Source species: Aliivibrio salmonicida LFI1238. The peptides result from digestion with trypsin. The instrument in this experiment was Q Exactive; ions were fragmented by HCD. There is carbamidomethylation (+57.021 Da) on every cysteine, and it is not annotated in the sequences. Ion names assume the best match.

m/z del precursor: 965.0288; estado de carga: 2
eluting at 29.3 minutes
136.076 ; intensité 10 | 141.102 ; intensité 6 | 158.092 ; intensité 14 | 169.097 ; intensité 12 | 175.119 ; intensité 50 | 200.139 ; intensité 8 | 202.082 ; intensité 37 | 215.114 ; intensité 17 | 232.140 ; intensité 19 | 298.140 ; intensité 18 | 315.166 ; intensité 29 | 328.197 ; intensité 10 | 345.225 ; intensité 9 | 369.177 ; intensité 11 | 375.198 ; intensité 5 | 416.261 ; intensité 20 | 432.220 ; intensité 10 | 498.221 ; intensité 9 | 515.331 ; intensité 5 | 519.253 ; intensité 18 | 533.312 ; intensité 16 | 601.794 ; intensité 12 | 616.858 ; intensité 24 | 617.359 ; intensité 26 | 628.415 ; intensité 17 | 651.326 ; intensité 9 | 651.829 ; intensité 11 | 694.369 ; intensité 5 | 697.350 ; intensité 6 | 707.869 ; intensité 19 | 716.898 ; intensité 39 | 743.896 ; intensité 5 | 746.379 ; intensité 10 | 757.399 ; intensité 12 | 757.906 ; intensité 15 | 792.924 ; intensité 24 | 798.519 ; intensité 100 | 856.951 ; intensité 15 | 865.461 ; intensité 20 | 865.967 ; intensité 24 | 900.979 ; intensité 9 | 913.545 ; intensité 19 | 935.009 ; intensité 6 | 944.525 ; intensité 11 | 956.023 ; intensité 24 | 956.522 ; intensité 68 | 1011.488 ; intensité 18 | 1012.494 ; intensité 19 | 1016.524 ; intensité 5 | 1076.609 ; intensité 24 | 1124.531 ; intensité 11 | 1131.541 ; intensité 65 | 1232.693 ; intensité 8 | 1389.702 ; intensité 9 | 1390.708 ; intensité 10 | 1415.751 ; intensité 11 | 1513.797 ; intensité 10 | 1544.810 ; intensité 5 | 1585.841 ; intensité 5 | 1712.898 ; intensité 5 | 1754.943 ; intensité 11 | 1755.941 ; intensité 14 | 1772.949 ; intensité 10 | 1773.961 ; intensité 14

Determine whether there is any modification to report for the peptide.
Nope.

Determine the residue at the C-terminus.
Arginine (R).

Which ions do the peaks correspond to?
y1 +R at 175.12 | y2 +G at 232.14 | y3 +I at 345.23 | y4 +A at 416.26 | y5 +V at 515.33 | y6 +L at 628.42 | y8 +AV at 798.52 | y9 +D at 913.55 | y10 +Y at 1076.61 | y11(2+) +R at 616.86 | y13(2+) +AE at 716.90 | y16(2+) +PAE at 865.46 | y17(2+) +A at 900.98 | b2 +KA at 200.14 | b7 at 697.35 | b9 +RY at 1016.52 | b10 +D at 1131.54 | b11(2+) +A at 601.79 | b12(2+) +V at 651.33 | b13(2+) +L at 707.87 | b14 +V at 1513.80 | b14(2+) at 757.40 | b15(2+) +A at 792.92 | b17 +IG at 1754.94 | y1-17 at 158.09 | y2-17 at 215.11 | y3-17 at 328.20 | y13-17 at 1415.75 | y14-17 at 1544.81 | y16-17 at 1712.90 | y16-17(2+) at 856.95 | prec-18(2+) at 956.02 | prec-17(2+) at 956.52 | int AP-28 at 141.10 | int AP at 169.10 | int PAE at 298.14 | int APAE at 369.18 | int PAEAE at 498.22 | imm Y at 136.08 | y11(2+) iso1 at 617.36 | b12(2+) iso1 at 651.83 | b14(2+) iso1 at 757.91 | y16(2+) iso1 at 865.97 | b17 iso1 at 1755.94

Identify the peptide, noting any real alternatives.
KAPAEAERYDAVLVAIGR
Posterior probability: 99%

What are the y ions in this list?
y1, y2, y3, y4, y5, y6, y8, y9, y10, y11, y13, y16 and y17.

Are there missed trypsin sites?
Cleavage did not occur after K1 and R8; the total is 2.

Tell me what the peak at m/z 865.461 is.
m/z: 865.461 | Ion: y16(2+) | Description: the last 16 residues (PAEAERYDAVLVAIGR), charge 2+